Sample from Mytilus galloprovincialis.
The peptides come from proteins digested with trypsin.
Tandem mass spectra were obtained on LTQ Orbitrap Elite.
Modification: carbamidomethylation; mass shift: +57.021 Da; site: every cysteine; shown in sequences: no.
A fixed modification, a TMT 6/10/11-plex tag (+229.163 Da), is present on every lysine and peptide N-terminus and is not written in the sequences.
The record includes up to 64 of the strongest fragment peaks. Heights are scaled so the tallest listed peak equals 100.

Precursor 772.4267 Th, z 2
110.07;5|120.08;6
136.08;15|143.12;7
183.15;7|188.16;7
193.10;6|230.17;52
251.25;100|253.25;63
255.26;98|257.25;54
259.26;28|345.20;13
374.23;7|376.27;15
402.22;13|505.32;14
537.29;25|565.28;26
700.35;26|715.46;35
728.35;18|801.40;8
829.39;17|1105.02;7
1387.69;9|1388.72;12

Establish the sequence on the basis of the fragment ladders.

A neutral mass of 1542.839 Da follows from the precursor at m/z 772.4267 with charge 2+.

y-ion series, C-terminus onward, starting at 19.018 (water plus a proton):
y1 376.27: +357.25 = K(+229.16)
y2 505.32: +129.05 = E
y4 715.46: +210.14 = tentatively L/I + P, order unknown
Delta mass, final y ion to intact peptide (MH+): 828.39 = a gap that this step does not resolve

b series (read from the N-terminus; start 1.007, a proton):
b1 345.20: +344.19 = D with the terminal +229.16
b2 402.22: +57.02 = G
b3 565.28: +163.06 = Y
b4 728.35: +163.07 = Y
b5 829.39: +101.04 = T

Together the steps give DGYYT<gap 210.14>EK, with each open stretch written as its mass.

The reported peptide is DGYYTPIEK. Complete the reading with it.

- PI: calculated 210.137, observed 210.14
Total: 1542.834 Da calculated, 1542.839 Da from the precursor.

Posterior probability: 0.99
Labelled peaks: 230.17 -> whole tag, 715.46 -> y4, 700.35 -> a4, 565.28 -> b3, 537.29 -> a3, 728.35 -> b4, 829.39 -> b5, 136.08 -> imm Y, 376.27 -> y1, 505.32 -> y2, 345.20 -> b1, 402.22 -> b2, 801.40 -> a5, 374.23 -> a2